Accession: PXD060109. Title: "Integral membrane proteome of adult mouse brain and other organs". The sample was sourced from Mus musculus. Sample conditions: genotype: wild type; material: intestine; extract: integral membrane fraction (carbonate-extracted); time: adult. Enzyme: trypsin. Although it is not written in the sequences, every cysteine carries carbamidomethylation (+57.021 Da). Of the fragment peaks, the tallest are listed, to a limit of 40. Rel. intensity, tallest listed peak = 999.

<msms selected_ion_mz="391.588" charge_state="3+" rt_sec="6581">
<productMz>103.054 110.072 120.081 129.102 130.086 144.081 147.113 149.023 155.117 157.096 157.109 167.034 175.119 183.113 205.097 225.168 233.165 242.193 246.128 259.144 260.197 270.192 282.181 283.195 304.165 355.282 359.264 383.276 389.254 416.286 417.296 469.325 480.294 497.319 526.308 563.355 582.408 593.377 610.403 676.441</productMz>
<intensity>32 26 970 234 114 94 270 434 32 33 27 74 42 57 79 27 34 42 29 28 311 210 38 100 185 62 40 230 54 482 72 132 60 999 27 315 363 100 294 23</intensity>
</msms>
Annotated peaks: imm. F (120.081), y1-H2O+ (129.102), y1-NH3+ (130.086), y1+ (147.113), internal GV (157.096), internal FG (205.097), y2+ (260.197), b2+ (270.192), y5++ (282.181), internal FGV (304.165), a3+ (355.282), y3+ (359.264), b3+ (383.276), y4+ (416.286), a4+ (469.325), b4-NH3+ (480.294), b4+ (497.319), y5+ (563.355), a5+ (582.408), b5-NH3+ (593.377), b5+ (610.403), y6+ (676.441)
Candidate: RILNIFGVIK (prob. 99%)
Modifications: none
Formula: C56H97N15O12
Calculated monoisotopic mass: 1171.7441 Da
Measured neutral mass: 1171.742 Da